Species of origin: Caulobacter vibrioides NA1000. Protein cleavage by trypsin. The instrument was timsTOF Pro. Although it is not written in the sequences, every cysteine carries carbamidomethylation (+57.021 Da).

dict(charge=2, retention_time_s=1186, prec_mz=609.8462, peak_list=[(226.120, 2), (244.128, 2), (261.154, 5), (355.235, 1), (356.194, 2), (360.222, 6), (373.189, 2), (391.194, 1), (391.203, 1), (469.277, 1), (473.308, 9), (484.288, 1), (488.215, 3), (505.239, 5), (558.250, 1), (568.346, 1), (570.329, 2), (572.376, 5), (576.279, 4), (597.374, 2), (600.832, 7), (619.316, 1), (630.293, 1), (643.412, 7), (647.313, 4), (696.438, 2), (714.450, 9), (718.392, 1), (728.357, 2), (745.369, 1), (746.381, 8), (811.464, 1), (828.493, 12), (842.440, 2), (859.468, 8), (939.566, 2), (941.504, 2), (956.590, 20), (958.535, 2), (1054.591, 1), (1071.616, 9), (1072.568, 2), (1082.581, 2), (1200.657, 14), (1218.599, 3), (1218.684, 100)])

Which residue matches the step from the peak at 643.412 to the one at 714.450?
The separation is 71.038, consistent with alanine (A) at residue mass 71.037.

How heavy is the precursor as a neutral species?
It is 1217.678 Da, since (m/z − 1.00728) × 2 gives that value.

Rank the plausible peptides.
FDKNAAVIVNK (firm, 99%)

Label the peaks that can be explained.
244.128,y2-NH3
261.154,y2
355.235,int. AAVI
356.194,int. NAAV
360.222,y3
373.189,b3-H2O
391.194,b3
473.308,y4
488.215,b4-NH3
505.239,b4
572.376,y5
576.279,b5
619.316,a6
630.293,b6-NH3
643.412,y6
647.313,b6
714.450,y7
718.392,a7
746.381,b7
811.464,y8-NH3
828.493,y8
842.440,b8-NH3
859.468,b8
939.566,y9-NH3
941.504,b9-NH3
956.590,y9
958.535,b9
1054.591,y10-NH3
1071.616,y10
1072.568,b10
1218.684,prec

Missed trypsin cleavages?
The missed-cleavage count is 1, with no cut after K3.

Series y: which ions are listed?
y2, y3, y4, y5, y6, y7, y8, y9 and y10.

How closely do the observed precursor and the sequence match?
The calculated m/z equals 609.8457; accordingly, the error equals +0.8 ppm.